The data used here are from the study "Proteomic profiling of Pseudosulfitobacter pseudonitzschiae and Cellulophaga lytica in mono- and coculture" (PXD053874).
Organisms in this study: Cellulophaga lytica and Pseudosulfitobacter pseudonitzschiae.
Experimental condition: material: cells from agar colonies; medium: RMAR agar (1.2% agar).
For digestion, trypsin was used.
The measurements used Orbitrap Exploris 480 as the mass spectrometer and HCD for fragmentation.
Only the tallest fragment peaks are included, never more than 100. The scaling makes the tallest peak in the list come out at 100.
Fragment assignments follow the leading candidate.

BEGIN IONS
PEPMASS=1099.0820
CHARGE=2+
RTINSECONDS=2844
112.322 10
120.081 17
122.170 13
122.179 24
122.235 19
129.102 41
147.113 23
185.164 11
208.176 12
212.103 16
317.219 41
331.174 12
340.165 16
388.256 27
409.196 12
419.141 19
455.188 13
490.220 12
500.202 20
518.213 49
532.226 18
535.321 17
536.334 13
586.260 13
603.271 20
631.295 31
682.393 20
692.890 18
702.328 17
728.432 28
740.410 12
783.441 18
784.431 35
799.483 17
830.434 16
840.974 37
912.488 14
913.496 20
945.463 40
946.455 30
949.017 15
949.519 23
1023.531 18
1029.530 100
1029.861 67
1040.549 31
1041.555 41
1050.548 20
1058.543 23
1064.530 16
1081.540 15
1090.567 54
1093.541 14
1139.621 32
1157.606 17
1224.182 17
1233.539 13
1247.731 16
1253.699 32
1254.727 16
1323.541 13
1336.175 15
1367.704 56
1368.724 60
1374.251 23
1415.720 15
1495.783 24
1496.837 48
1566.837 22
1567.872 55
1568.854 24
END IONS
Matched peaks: 120.081: imm(F), 129.102: y1-H2O, 147.113: y1, 317.219: y3, 388.256: y4, 419.141: int. SDSE, 500.202: b5-H2O, 518.213: b5, 535.321: y5, 631.295: b6, 682.393: y6, 702.328: b7, 783.441: y7, 830.434: b8, 912.488: y8, 945.463: b9, 1023.531: y9-NH3, 1040.549: y9, 1058.543: b10, 1090.567: precursor-NH3++, 1139.621: y10, 1157.606: b11, 1367.704: y12, 1566.837: y14
Top hit: VSDSEIAKDLVQETFFAGLK (0.90)
Mods: none | Intensity explained: 37% | Cleavages seen: 14 of 19 | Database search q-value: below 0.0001 | Protein: RNA polymerase, sigma-24 subunit, ECF subfamily (Celly_2087, F0RED3) | Position in protein: 32-51 | Organism: Cellulophaga lytica | Residues the ladder does not order: V1-E5, G18-L19